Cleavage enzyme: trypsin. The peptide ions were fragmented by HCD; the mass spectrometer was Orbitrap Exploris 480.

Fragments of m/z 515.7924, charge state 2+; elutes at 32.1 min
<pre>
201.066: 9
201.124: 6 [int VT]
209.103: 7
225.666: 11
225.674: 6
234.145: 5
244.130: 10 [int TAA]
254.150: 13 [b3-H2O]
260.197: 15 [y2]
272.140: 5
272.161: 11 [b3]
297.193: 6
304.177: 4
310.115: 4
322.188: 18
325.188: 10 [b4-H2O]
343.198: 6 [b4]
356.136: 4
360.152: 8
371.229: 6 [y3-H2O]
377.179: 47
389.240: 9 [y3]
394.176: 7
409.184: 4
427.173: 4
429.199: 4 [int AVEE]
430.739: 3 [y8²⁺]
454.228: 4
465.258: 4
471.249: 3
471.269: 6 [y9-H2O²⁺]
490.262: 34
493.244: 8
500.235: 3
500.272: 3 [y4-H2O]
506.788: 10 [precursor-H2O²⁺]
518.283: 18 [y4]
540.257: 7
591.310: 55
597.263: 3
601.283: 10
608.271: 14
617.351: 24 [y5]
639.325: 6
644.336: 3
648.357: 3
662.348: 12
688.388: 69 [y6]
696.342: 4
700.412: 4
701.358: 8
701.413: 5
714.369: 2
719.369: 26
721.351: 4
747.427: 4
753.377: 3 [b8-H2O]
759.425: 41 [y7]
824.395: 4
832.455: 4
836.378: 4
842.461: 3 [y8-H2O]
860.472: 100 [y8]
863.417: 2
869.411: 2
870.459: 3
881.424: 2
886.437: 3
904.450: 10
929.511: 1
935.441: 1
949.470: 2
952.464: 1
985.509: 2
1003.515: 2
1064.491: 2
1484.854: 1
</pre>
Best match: AVTAAVEELK
Confidence: 0.99
Theoretical neutral mass: 1029.5706 Da | Error: -0.4 ppm | Matched intensity: 47% | Bond coverage: 7 of 9 | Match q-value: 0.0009 | Order taken from the database: A1-V2, L9-K10
Further peaks fit a co-eluting peptide: STVGHDLNLDVC[+57.0215]SK/3 at m/z 515.58, with y2 234.145, y3 394.176, y4 493.244, b6 597.263, y5 608.271, y6 721.351, b8 824.395